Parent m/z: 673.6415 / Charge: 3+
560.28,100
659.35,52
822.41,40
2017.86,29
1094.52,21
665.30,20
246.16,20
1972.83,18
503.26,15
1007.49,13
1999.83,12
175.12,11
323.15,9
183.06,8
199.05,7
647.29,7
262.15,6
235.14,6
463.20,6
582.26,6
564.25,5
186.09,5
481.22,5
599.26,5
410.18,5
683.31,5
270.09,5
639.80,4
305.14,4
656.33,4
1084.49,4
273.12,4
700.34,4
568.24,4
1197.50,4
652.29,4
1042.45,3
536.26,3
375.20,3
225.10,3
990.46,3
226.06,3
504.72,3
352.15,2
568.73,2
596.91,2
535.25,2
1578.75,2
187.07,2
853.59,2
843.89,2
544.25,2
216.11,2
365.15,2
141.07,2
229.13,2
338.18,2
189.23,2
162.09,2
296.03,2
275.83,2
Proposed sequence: AS[Formyl]QGWGM[Oxidation]GIHQYQLNER
Confidence in the match: 0.20
Also possible: [Formyl]-ASQGWGM[Oxidation]GIHQYQLNER (0.15)
Positional isomers that this scan does not fully resolve.
Marked peaks (best match):
| m/z | ion |
|---|---|
| 175.12 | y1 |
| 187.07 | b2 |
| 599.26 | b11 2+ |
| 659.35 | y5 |
| 822.41 | y6 |
| 843.89 | y14-H2O 2+ |
| 1197.50 | b11 |

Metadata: Species: Pseudomonas aeruginosa BWHPSA046. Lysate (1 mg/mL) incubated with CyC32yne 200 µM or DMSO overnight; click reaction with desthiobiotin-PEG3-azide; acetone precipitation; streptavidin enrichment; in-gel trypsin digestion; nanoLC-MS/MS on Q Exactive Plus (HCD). Sample details: strain: PAO1; material: total cell lysate; extract: streptavidin enrichment of desthiobiotin-clicked proteins. Proteins were proteolysed with trypsin. The experiment used Q Exactive Plus as its mass spectrometer. Fragments with a clear isotope pattern were recalculated as singly charged ions.